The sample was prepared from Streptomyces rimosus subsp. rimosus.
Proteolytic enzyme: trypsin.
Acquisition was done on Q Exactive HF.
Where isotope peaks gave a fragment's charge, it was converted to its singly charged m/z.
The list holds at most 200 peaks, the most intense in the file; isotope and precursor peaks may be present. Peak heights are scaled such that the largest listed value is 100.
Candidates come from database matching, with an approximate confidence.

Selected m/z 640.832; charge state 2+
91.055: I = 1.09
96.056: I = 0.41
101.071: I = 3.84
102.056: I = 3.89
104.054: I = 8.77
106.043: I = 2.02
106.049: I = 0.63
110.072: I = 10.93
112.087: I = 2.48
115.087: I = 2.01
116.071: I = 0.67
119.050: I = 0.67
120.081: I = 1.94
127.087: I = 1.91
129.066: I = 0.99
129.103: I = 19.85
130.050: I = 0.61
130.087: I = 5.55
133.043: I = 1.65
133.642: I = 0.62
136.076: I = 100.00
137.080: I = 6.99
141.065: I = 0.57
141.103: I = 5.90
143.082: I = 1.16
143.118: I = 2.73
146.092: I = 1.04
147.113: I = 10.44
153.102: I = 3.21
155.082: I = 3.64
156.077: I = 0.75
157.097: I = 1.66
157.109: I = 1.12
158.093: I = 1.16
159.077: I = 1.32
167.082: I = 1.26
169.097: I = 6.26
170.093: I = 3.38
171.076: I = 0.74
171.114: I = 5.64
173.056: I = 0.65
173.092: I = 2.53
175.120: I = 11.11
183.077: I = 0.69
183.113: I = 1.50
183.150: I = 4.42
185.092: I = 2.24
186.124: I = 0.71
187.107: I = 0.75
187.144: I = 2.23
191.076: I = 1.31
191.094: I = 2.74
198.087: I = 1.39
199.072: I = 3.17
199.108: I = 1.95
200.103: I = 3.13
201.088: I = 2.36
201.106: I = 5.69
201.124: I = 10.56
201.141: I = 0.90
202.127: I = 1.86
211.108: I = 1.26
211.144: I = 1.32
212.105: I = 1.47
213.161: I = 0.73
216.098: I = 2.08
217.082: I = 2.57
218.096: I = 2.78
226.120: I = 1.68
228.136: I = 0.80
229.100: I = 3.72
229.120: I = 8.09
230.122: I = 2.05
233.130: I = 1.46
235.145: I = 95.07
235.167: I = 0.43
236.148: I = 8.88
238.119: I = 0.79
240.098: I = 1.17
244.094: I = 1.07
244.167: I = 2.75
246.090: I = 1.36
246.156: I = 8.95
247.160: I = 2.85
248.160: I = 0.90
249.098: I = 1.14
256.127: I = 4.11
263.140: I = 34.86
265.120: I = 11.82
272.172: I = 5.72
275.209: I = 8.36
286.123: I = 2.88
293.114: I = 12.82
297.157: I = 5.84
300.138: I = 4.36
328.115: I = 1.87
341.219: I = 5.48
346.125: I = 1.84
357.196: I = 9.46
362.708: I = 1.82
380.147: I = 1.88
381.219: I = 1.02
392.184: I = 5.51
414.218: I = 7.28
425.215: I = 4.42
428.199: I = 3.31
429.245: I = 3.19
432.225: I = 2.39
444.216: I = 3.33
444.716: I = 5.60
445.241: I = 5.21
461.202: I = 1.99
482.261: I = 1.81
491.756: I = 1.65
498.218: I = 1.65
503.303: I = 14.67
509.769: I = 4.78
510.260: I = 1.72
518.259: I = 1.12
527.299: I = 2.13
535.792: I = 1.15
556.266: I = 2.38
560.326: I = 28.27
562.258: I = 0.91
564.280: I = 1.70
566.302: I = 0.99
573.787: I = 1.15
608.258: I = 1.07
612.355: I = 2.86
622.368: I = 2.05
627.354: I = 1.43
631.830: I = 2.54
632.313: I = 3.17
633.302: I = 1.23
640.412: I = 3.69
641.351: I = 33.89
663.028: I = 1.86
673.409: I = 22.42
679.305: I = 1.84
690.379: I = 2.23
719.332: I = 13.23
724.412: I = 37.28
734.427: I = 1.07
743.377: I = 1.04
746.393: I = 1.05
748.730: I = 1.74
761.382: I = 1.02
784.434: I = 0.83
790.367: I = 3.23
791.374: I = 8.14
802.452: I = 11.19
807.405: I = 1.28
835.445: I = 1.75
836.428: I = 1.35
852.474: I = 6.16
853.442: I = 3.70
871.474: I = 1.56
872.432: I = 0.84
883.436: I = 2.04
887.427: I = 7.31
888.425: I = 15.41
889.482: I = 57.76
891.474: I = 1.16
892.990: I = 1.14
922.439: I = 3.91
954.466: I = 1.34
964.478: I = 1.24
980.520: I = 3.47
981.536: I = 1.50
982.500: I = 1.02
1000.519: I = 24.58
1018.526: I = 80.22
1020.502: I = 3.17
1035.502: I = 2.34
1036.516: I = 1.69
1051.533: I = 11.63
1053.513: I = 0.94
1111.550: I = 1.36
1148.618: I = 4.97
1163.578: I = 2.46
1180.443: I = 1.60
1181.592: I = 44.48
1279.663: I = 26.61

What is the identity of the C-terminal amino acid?
The residue is lysine (K).

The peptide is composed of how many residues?
11 amino acid residues.

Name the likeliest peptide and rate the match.
VYESELGPMKK (prob. 99%)

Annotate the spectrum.
102.056  E immonium
104.054  M immonium
127.087  internal GP-CO
129.103  y_1-H2O
130.087  y_1-NH3
136.076  Y immonium
137.080  Y immonium isotope
143.118  internal LG-CO
147.113  y_1
155.082  internal GP
171.114  internal LG
199.072  internal ES-H2O
201.106  internal PM-CO
217.082  internal ES
229.100  internal PM
235.145  a_2
236.148  a_2 isotope
263.140  b_2
265.120  internal YE-CO
275.209  y_2
286.123  internal GPM
293.114  internal YE
328.115  internal ESE-H2O
346.125  internal ESE
357.196  internal PMK
380.147  internal YES
392.184  b_3
414.218  internal GPMK
445.241  y_8²⁺
461.202  b_4-H2O
503.303  y_4
509.769  y_9²⁺
560.326  y_5
608.258  b_5
631.830  precursor-H2O²⁺
673.409  y_6
784.434  y_7-H2O
802.452  y_7
871.474  y_8-H2O
889.482  y_8
1000.519  y_9-H2O
1018.526  y_9
1163.578  y_10-H2O
1181.592  y_10

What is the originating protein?
N,N'-diacetyllegionaminic acid synthase (legI, A0ABY3Z0E1), residues 279 to 289.